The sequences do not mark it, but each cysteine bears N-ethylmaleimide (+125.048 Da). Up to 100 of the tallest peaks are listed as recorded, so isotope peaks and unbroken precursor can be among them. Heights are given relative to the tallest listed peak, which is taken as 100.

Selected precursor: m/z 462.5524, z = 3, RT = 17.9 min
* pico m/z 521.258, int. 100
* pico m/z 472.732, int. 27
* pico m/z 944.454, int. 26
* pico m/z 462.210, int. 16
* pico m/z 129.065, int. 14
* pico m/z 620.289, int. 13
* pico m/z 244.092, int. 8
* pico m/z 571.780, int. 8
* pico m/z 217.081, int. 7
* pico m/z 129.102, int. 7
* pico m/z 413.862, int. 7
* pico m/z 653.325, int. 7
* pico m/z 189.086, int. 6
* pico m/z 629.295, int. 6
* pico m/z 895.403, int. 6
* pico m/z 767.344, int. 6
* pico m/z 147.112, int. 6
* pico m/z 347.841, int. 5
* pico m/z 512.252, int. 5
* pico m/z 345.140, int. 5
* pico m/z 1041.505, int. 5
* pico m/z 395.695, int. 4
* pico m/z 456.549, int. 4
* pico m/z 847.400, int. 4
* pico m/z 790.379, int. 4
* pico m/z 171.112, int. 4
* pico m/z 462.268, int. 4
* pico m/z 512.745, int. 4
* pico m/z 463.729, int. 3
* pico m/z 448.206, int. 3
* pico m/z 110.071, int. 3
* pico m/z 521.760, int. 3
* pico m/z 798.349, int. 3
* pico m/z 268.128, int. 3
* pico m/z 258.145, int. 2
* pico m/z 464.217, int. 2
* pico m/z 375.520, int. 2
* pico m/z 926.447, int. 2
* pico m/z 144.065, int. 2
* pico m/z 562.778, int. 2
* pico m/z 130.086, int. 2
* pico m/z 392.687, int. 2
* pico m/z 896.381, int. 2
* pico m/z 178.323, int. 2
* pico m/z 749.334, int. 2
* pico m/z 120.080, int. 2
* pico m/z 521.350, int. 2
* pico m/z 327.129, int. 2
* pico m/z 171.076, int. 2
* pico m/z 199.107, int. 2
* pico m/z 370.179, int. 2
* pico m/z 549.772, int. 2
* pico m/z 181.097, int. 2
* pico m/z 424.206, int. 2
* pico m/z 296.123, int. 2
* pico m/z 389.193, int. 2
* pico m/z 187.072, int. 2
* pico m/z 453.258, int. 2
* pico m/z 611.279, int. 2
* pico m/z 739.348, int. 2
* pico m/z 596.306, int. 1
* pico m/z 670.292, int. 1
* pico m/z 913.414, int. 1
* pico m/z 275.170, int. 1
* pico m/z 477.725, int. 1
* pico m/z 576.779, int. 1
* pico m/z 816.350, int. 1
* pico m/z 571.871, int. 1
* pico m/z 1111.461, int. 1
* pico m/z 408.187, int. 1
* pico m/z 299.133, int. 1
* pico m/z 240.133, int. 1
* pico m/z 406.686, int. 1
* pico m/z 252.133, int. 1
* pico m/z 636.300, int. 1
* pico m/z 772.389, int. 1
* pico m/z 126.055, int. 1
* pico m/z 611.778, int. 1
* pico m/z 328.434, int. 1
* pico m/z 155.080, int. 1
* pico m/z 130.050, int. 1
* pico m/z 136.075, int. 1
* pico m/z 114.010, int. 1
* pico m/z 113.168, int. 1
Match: GADTPPGHGSSFQK (confidence 99%)
PTMs: none | Calculated monoisotopic mass: 1384.6371 Da | Backbone bonds with an ion: 10 of 13 | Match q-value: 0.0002 | Order not shown by the fragments: G1-A2, S10-F12
Labelled peaks: y10++ 521.258 | y9++ 472.732 | y9+ 944.454 | b2+ 129.065 | y12-H2O++ 620.289 | b3+ 244.092 | y11++ 571.780 | internal-DT 217.081 | y1-H2O+ 129.102 | y6+ 653.325 | internal-DT-CO 189.086 | y12++ 629.295 | y1+ 147.112 | y10-H2O++ 512.252 | b4+ 345.140 | y10+ 1041.505 | y7++ 395.695 | precursor-H2O+++ 456.549 | y8+ 847.400 | y7+ 790.379 | internal-TP-CO 171.112 | y10-NH3++ 512.745 | immonium H 110.071 | y10++ M+1 521.760 | y2-NH3+ 258.145 | y9-NH3++ 464.217 | y9-H2O+ 926.447 | y11-H2O++ 562.778 | y1-NH3+ 130.086 | immonium F 120.080 | b4-H2O+ 327.129 | internal-TP 199.107 | internal-TP-H2O 181.097 | y8++ 424.206 | internal-PPGH 389.193 | internal-AD 187.072 | y5+ 596.306 | y2+ 275.170 | internal-PPG 252.133 | y6-NH3+ 636.300 | internal-PG 155.080

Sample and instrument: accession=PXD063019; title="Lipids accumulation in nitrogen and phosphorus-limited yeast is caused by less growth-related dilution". The study covers Yarrowia lipolytica and Rhodotorula toruloides. For digestion, trypsin was used. The data were collected using HCD fragmentation.